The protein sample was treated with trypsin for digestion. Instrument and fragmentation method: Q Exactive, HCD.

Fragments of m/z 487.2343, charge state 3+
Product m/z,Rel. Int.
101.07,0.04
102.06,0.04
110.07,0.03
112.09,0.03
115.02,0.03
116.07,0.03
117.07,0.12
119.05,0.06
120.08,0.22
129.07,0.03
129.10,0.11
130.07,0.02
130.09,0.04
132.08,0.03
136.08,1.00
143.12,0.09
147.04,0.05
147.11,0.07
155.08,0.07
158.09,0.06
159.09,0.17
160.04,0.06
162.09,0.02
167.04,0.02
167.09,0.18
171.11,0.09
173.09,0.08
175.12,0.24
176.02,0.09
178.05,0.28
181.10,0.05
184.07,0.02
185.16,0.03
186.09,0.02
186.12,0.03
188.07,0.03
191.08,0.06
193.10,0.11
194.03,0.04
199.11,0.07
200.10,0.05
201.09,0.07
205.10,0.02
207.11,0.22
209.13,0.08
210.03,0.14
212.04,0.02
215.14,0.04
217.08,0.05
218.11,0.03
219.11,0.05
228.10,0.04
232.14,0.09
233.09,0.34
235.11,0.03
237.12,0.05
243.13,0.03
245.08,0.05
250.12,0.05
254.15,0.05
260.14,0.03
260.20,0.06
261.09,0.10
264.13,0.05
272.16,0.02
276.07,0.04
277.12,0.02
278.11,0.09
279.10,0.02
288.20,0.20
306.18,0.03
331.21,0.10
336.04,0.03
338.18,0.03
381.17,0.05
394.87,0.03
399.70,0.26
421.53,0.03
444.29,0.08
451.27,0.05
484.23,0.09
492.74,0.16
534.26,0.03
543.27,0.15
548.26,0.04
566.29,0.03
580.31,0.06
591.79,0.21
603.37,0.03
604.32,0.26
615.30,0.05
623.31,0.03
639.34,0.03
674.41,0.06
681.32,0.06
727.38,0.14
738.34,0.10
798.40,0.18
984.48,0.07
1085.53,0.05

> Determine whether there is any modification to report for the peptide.
Yes. Reportable: carbamidomethylation on H6 and carbamidomethylation on C7.

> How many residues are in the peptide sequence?
The peptide has 11 residues.

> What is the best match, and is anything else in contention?
YNPTWH[Carbamidomethyl]C[Carbamidomethyl]IVGR, 90%

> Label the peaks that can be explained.
136.08: Imm-Y, 399.70: y6++, 604.32: y5, 175.12: y1, 591.79: y9++, 798.40: y6, 159.09: Imm-W, 492.74: y7++, 543.27: y8++, 261.09: b2-NH3, 331.21: y3, 171.11: PT-CO internal, 278.11: b2, 232.14: y2, 484.23: y7-NH3++, 444.29: y4, 984.48: y7, 199.11: PT internal, 158.09: y1-NH3, 250.12: a2, 181.10: PT-H2O internal, 381.17: WH[Carbamidomethyl] internal, 1085.53: y8, 394.87: y9+++, 110.07: Imm-H, 534.26: y8-H2O++, 112.09: Imm-R-NH3